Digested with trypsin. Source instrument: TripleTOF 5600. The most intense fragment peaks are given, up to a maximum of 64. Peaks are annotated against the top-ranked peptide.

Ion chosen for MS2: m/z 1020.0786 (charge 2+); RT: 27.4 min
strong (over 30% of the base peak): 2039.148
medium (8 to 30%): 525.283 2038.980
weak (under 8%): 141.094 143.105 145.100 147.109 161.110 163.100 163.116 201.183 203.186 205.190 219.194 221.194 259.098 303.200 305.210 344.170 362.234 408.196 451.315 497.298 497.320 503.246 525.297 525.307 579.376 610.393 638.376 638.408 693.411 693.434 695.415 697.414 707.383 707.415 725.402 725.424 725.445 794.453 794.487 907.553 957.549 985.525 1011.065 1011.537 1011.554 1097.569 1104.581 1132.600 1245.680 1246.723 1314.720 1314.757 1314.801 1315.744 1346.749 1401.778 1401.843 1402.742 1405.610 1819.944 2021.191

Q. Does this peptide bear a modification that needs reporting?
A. Yes, this peptide carries an iTRAQ 8-plex tag on the N-terminus and an iTRAQ 8-plex tag on K12.

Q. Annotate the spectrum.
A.
ion	m/z
y1	451.32
y2	579.38
y3	693.41
y4	794.45
y5	907.55
y8	1314.72
y9	1401.78
b1	362.23
b2	525.30
b3	638.38
b4	725.42
b6	985.53
b7	1132.60
b8	1245.68
b9	1346.75
b4-H2O	707.42
a2	497.30
a3	610.39
a4	697.41
parent-H2O 2+	1011.07
parent-NH3 2+	1011.55
parent	2039.15
tag ion	305.21

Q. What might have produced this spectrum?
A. [iTRAQ8plex]-GYISPYFITNQK[iTRAQ8plex], probability 99%

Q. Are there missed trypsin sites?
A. The peptide contains none.

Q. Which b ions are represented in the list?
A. b1, b2, b3, b4, b6, b7, b8 and b9.

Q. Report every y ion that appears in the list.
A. y1, y2, y3, y4, y5, y8 and y9.

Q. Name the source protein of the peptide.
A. Chaperonin CPN60-2 (Ahy_B09g098392, A0A444XRR7), residues 229 to 240; number of other genes with the same peptide: 3.